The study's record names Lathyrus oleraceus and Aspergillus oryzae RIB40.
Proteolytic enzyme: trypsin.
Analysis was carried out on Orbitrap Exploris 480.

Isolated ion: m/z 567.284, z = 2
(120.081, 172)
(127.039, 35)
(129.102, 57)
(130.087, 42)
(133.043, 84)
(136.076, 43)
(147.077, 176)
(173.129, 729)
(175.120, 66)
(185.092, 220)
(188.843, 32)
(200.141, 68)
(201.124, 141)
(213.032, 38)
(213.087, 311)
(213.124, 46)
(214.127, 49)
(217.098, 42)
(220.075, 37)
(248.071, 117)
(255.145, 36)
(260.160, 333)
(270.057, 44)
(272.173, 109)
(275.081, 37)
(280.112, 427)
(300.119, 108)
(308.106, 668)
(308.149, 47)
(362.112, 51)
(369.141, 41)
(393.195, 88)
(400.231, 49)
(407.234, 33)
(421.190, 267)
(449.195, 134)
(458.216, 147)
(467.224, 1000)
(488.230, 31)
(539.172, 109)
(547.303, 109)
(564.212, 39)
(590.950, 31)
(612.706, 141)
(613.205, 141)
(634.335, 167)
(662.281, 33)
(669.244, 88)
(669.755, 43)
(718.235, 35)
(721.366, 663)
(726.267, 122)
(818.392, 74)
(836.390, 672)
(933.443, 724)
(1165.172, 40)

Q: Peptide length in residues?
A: 10 residues in total.

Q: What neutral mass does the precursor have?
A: 1132.553 Da, obtained as 2 × (m/z − 1.00728).

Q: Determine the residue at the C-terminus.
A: R, arginine.

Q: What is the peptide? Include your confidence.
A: SLPDSSFQPR (0.99)

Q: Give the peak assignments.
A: y1 at 175.120, y2 at 272.173, y3 at 400.231, y4 at 547.303, y5 at 634.335, y6 at 721.366, y7 at 836.390, y8 at 933.443, y8++ at 467.224, b2 at 201.124, y2-NH3 at 255.145, y7-H2O at 818.392, y8-H2O++ at 458.216, a2 at 173.129, internal PD-CO at 185.092, internal PD at 213.087, internal PDS at 300.119, internal PDSSFQ at 662.281, imm(F) at 120.081

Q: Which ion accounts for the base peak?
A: m/z 467.224 is y8++: the last 8 residues (PDSSFQPR), charge 2+.